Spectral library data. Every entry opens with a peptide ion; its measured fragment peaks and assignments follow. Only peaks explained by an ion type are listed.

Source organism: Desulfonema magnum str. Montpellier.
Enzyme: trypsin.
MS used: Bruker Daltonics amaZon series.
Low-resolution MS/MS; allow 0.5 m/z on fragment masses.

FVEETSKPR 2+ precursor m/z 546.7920
219.02,54.2 <a2>
246.92,11.8 <b2>
254.01,13.9 <y2-H2O>
272.04,92.6 <y2>
359.13,55.8 <y6++>
400.33,20.3 <y3>
423.66,100.0 <y7++>
487.29,24.9 <y4>
505.40,47.7 <b4>
588.32,23.7 <y5>
693.21,21.7 <b6>
717.48,50.6 <y6>
821.41,14.0 <b7>
846.48,88.8 <y7>
Certainty: 0.99

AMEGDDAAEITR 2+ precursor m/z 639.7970
174.88,19.8 <y1 or a2>
202.94,7.4 <b2>
276.10,44.4 <y2>
332.16,14.9 <b3>
389.23,55.4 <y3 or b4>
500.21,4.2 <y4-H2O>
504.20,32.2 <b5>
518.44,73.8 <y4>
538.73,100.0 <y10++>
589.29,64.0 <y5>
601.17,4.1 <b6-H2O>
619.22,11.7 <b6>
630.75,97.0 <precursor-H2O++>
660.39,15.4 <y6>
690.18,20.0 <b7>
743.28,9.3 <b8-H2O>
758.41,3.8 <y7-NH3>
761.32,27.9 <b8>
775.40,48.2 <y7>
872.17,8.8 <b9-H2O>
890.43,36.2 <y8>
947.53,46.6 <y9>
985.26,6.7 <b10-H2O>
1003.49,28.2 <b10>
1058.61,5.8 <y10-H2O>
1076.61,37.5 <y10>
1104.60,11.4 <b11>
1207.78,19.2 <y11>
Certainty: 0.99

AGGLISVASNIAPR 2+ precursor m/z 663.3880
175.00,7.4 <y1>
272.08,99.4 <y2>
343.20,26.2 <y3>
456.21,8.7 <y4>
553.27,18.8 <y5-NH3>
570.39,28.9 <y5>
628.01,4.5 <y13++>
654.49,14.6 <precursor-H2O++>
657.29,27.7 <y6>
728.42,20.8 <y7>
738.43,14.7 <b9-H2O>
842.41,5.5 <a10>
914.47,16.1 <y9>
965.62,5.2 <b11-H2O>
983.56,20.8 <b11>
1036.71,24.3 <b12-H2O>
1054.66,100.0 <b12>
Certainty: 0.99

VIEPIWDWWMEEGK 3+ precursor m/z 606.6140
390.20,16.3 <y6++>
462.35,21.8 <y4>
520.15,60.4 <b8++>
540.68,39.8 <y8++>
552.51,19.1 <b5>
593.35,61.5 <y5>
600.67,100.0 <precursor-H2O+++>
633.81,27.2 <y9++>
669.81,17.2 <b10-H2O++>
678.76,44.8 <b10++>
762.41,11.0 <y6-NH3>
779.41,56.2 <y6>
803.41,40.0 <y12++>
965.46,35.4 <y7>
1039.61,22.1 <b8>
1080.31,15.2 <y8>
Certainty: 0.99

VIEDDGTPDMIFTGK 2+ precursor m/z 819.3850
342.33,13.3 <b3>
452.31,22.4 <y4>
572.27,11.6 <b5>
629.38,4.3 <b6>
704.37,8.9 <y13-H2O++>
712.34,26.9 <b7-H2O>
713.81,16.7 <y13++>
730.37,23.2 <b7>
810.81,75.6 <precursor-H2O++>
890.57,4.0 <y8-H2O>
908.52,100.0 <y8>
1066.64,5.7 <y10>
1073.56,5.5 <b10>
1186.62,7.6 <b11>
1187.61,4.8 <b11 isotope>
Certainty: 0.99